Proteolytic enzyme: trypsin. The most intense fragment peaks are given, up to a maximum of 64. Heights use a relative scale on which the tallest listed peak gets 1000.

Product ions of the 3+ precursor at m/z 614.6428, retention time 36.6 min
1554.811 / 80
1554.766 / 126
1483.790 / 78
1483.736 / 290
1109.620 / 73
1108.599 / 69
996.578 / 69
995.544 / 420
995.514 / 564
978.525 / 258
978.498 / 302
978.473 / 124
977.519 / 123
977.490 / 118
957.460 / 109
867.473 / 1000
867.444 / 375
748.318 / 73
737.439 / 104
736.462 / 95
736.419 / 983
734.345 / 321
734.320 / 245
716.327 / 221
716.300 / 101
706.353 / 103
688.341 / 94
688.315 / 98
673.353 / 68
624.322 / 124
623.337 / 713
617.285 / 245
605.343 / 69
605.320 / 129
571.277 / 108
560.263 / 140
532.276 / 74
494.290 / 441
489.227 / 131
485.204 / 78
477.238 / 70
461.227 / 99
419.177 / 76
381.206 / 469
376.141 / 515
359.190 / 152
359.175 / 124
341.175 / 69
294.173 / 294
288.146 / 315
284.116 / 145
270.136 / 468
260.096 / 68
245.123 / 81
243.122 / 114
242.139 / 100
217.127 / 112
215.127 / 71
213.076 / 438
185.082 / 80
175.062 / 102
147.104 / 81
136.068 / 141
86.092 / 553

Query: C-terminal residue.
Lysine, K.

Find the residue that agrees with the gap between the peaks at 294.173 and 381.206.
Spacing 87.033 -> serine (S), residue mass 87.032.

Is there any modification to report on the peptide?
No modification to report.

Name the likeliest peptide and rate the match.
SSIAPDYLQMIELSFK (prob. 99%)

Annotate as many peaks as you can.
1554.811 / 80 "unknown"
1554.766 / 126 "y13"
1483.790 / 78 "unknown"
1483.736 / 290 "y12"
1109.620 / 73 "unknown"
1108.599 / 69 "y9"
996.578 / 69 "unknown"
995.544 / 420 "unknown"
995.514 / 564 "y8"
978.525 / 258 "unknown"
978.498 / 302 "y8-17"
978.473 / 124 "unknown"
977.519 / 123 "y8-18"
977.490 / 118 "unknown"
957.460 / 109 "b9-18"
867.473 / 1000 "y7"
867.444 / 375 "unknown"
748.318 / 73 "unknown"
737.439 / 104 "unknown"
736.462 / 95 "unknown"
736.419 / 983 "y6"
734.345 / 321 "b7"
734.320 / 245 "unknown"
716.327 / 221 "b7-18"
716.300 / 101 "unknown"
706.353 / 103 "unknown"
688.341 / 94 "unknown"
688.315 / 98 "unknown"
673.353 / 68 "unknown"
624.322 / 124 "unknown"
623.337 / 713 "y5"
617.285 / 245 "int. PDYLQ"
605.343 / 69 "unknown"
605.320 / 129 "y5-18"
571.277 / 108 "b6"
560.263 / 140 "unknown"
532.276 / 74 "unknown"
494.290 / 441 "y4"
489.227 / 131 "int. PDYL"
485.204 / 78 "unknown"
477.238 / 70 "unknown"
461.227 / 99 "unknown"
419.177 / 76 "unknown"
381.206 / 469 "y3"
376.141 / 515 "unknown"
359.190 / 152 "b4"
359.175 / 124 "unknown"
341.175 / 69 "b4-18"
294.173 / 294 "y2"
288.146 / 315 "unknown"
284.116 / 145 "unknown"
270.136 / 468 "unknown"
260.096 / 68 "unknown"
245.123 / 81 "unknown"
243.122 / 114 "unknown"
242.139 / 100 "unknown"
217.127 / 112 "unknown"
215.127 / 71 "unknown"
213.076 / 438 "unknown"
185.082 / 80 "unknown"
175.062 / 102 "unknown"
147.104 / 81 "unknown"
136.068 / 141 "unknown"
86.092 / 553 "unknown"

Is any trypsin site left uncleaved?
Zero missed sites.

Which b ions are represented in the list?
b4, b6 and b7.

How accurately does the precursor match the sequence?
With a calculated m/z of 614.6500, the error comes to -11.7 ppm.

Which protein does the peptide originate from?
Chaperone protein DnaJ (dnaJ, Q9ZJQ2, Helicobacter pylori), residues 110 to 125.